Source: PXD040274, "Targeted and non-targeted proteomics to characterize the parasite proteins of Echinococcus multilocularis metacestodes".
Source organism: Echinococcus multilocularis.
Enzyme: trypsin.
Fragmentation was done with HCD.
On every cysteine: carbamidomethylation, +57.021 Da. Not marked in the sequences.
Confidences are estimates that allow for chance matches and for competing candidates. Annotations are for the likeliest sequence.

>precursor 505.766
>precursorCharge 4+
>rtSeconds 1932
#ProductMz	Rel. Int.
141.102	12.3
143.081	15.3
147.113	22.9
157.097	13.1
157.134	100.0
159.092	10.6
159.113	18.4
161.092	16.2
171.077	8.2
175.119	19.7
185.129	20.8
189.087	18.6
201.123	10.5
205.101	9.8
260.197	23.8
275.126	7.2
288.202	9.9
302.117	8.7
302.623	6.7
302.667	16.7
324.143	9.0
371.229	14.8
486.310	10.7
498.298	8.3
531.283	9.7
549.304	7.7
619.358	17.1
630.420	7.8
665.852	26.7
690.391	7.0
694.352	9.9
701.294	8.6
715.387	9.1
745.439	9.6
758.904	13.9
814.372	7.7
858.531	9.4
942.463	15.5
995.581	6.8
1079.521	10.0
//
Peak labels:
- 147.113: y1
- 157.097: int. VG
- 157.134: a2
- 161.092: int. ST-CO
- 171.077: int. ST-H2O
- 185.129: b2
- 189.087: int. ST
- 201.123: int. IS
- 260.197: y2
- 371.229: y3-H2O
- 498.298: y8^2
- 630.420: y5
- 665.852: y11^2
- 715.387: y12^2
- 745.439: y6
- 758.904: y13^2
- 858.531: y7
- 995.581: y8
Leading candidate: AISTMSVGYDHLDLKEIK (prob. 99%)
PTMs: none; Molecular formula: C89H146N22O29S; Calculated monoisotopic mass: 2019.0347 Da; Explained intensity: 58%; Organism: Echinococcus multilocularis; Order not fixed by the main ion series: A1-I2, S3-M5, G8-D10, L14-E16